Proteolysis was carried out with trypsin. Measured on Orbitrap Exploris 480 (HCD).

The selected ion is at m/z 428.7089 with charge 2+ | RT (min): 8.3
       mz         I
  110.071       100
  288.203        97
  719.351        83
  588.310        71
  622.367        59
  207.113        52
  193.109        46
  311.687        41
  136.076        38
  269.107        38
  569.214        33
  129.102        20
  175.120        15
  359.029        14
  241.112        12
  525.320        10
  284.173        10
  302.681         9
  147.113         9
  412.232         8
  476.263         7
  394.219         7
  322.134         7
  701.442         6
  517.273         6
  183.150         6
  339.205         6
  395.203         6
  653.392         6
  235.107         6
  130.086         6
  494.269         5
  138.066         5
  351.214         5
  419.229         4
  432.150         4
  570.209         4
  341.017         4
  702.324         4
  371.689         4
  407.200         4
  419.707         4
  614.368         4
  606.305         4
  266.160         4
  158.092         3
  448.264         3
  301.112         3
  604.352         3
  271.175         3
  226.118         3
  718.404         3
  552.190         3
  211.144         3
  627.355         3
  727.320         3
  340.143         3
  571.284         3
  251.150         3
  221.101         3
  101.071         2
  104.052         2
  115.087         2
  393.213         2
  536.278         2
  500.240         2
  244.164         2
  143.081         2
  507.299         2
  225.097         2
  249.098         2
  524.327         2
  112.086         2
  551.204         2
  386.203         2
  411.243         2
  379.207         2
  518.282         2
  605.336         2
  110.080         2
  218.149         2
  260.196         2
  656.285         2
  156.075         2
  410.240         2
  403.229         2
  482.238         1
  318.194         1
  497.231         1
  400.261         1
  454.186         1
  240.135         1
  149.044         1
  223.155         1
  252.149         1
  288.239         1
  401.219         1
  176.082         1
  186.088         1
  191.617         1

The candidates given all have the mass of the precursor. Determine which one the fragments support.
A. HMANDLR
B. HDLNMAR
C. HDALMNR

A fits best.

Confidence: firm, 99%
Fragment assignments: 175.120 -> y1 | 288.203 -> y2 | 403.229 -> y3 | 517.273 -> y4 | 588.310 -> y5 | 719.351 -> y6 | 269.107 -> b2 | 340.143 -> b3 | 454.186 -> b4 | 569.214 -> b5 | 158.092 -> y1-NH3 | 271.175 -> y2-NH3 | 386.203 -> y3-NH3 | 571.284 -> y5-NH3 | 702.324 -> y6-NH3 | 322.134 -> b3-H2O | 551.204 -> b5-H2O | 552.190 -> b5-NH3 | 241.112 -> a2 | 419.707 -> p-H2O(2+) | 186.088 -> int AN | 301.112 -> int AND | 104.052 -> imm M | 110.071 -> imm H | 112.086 -> imm R-NH3